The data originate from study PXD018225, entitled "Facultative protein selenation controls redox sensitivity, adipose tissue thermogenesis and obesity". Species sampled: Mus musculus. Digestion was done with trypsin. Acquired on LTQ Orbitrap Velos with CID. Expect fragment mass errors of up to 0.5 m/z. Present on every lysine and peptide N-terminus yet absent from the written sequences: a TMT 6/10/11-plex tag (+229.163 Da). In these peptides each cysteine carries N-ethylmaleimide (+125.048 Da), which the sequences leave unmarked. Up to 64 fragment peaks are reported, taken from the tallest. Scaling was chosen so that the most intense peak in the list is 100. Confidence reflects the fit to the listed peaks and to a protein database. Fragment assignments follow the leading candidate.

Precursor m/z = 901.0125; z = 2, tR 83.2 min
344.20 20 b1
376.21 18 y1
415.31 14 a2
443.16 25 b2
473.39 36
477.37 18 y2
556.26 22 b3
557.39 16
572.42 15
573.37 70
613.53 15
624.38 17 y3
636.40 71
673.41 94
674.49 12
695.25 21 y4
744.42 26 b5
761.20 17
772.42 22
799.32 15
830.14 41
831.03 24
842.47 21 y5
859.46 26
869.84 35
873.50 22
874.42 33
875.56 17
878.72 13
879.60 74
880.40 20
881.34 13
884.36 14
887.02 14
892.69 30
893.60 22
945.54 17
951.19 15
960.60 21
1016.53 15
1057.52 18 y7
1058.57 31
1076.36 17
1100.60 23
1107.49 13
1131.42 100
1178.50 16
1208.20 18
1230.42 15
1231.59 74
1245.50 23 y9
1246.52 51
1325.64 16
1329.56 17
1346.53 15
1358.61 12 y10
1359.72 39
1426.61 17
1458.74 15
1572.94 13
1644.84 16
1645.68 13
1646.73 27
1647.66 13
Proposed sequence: NVLGMSQFAFTK
Probability correct: 90%
Theoretical neutral mass: 1800.0010 Da
Error: +5.3 ppm
Matched intensity: 15%
Bond coverage: 9 of 11
Protein: Transmembrane protein 131-like (Tmem131l, Q3U3D7)
Protein's organism: Mus musculus
Precursor neutral mass: 1800.010 Da